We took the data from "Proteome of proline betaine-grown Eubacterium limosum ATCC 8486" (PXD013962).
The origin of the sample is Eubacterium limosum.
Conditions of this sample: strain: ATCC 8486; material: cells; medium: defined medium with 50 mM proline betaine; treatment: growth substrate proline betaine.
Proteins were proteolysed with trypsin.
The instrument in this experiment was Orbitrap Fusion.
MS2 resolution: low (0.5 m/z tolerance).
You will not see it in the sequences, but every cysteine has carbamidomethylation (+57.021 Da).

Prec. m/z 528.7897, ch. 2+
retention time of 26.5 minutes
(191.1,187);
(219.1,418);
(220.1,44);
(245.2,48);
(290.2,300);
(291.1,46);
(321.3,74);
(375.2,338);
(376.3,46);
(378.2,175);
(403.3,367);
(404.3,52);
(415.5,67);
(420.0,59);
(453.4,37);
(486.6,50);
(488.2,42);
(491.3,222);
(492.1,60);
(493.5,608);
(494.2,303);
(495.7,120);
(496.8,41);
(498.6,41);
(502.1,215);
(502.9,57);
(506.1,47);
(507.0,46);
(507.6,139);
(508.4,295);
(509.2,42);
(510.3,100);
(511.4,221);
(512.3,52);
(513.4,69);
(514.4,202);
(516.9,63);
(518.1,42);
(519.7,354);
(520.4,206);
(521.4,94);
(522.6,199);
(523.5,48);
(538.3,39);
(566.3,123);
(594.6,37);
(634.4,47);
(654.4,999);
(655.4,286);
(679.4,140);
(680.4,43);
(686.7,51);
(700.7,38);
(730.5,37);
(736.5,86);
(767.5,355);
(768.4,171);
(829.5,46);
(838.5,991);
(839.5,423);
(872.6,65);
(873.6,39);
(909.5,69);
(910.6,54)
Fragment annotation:
| m/z | ion |
|---|---|
| 321.3 | y3+ |
| 378.2 | y4+ |
| 491.3 | y5+ |
| 654.4 | y6+ |
| 767.5 | y7+ |
| 838.5 | y8+ |
| 909.5 | y9+ |
| 219.1 | b2+ |
| 290.2 | b3+ |
| 403.3 | b4+ |
| 566.3 | b5+ |
| 679.4 | b6+ |
| 736.5 | b7+ |
| 191.1 | a2+ |
| 538.3 | a5+ |
| 375.2 | a4+ or y7-H2O++ |
| 519.7 | parent-H2O++ |
| 404.3 | b4+ M+1 |
| 492.1 | y5+ M+1 |
| 655.4 | y6+ M+1 |
| 680.4 | b6+ M+1 |
| 768.4 | y7+ M+1 |
| 839.5 | y8+ M+1 |
Possible sequences:
1) FAAIYIGSSK (99%)
Elemental formula: C50H77N11O14
Calculated monoisotopic mass: 1055.5651 Da
Error: -0.3 ppm
Matched intensity: 60%
Backbone bonds with an ion: 7 of 9
Order not fixed by the main ion series: S8-K10